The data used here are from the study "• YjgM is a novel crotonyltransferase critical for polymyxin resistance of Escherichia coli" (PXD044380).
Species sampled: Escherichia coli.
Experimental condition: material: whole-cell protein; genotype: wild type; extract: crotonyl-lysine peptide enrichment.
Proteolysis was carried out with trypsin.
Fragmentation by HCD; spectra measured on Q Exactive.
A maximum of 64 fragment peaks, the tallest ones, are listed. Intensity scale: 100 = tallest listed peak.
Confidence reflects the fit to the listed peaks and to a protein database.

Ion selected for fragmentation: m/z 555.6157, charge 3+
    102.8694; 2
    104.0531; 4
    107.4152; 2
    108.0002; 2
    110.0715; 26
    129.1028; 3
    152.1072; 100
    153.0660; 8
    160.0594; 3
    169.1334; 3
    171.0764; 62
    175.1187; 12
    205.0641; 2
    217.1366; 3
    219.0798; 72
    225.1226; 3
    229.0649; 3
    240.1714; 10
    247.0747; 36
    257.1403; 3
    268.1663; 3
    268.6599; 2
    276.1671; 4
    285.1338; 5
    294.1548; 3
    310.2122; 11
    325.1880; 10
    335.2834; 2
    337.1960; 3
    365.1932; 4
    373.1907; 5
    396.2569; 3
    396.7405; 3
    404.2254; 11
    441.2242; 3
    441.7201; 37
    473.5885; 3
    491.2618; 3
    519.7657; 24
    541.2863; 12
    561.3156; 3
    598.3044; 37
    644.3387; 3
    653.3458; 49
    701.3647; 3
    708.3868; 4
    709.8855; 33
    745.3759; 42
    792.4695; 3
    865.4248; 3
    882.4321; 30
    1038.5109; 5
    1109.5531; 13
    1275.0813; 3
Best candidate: DMLK[Crotonyl]AGVHFGHQTR
Estimated confidence: confident, 99%
Runners-up: none
Molecular formula: C73H113N23O20S; Error: -0.0 ppm; Bonds covered: 11 of 13
Annotated peaks:
    102.8694; 2 n/a
    104.0531; 4 Imm-M
    107.4152; 2 n/a
    108.0002; 2 n/a
    110.0715; 26 Imm-H
    129.1028; 3 n/a
    152.1072; 100 n/a
    153.0660; 8 n/a
    160.0594; 3 n/a
    169.1334; 3 n/a
    171.0764; 62 n/a
    175.1187; 12 y1
    205.0641; 2 n/a
    217.1366; 3 n/a
    219.0798; 72 a2
    225.1226; 3 n/a
    229.0649; 3 b2-H2O
    240.1714; 10 int. K[Crotonyl]A-CO
    247.0747; 36 b2
    257.1403; 3 int. HF-CO
    268.1663; 3 int. K[Crotonyl]A
    268.6599; 2 n/a
    276.1671; 4 y2
    285.1338; 5 int. HF
    294.1548; 3 int. GVH
    310.2122; 11 int. LK[Crotonyl]
    325.1880; 10 int. K[Crotonyl]AG
    335.2834; 2 n/a
    337.1960; 3 n/a
    365.1932; 4 int. AGVH
    373.1907; 5 y6²⁺
    396.2569; 3 n/a
    396.7405; 3 n/a
    404.2254; 11 y3
    441.2242; 3 int. GVHF
    441.7201; 37 y7²⁺
    473.5885; 3 n/a
    491.2618; 3 n/a
    519.7657; 24 y9²⁺
    541.2863; 12 y4
    561.3156; 3 n/a
    598.3044; 37 y5
    644.3387; 3 y11-H2O²⁺
    653.3458; 49 y11²⁺
    701.3647; 3 n/a
    708.3868; 4 n/a
    709.8855; 33 y12²⁺
    745.3759; 42 y6
    792.4695; 3 n/a
    865.4248; 3 n/a
    882.4321; 30 y7
    1038.5109; 5 n/a
    1109.5531; 13 y10
    1275.0813; 3 n/a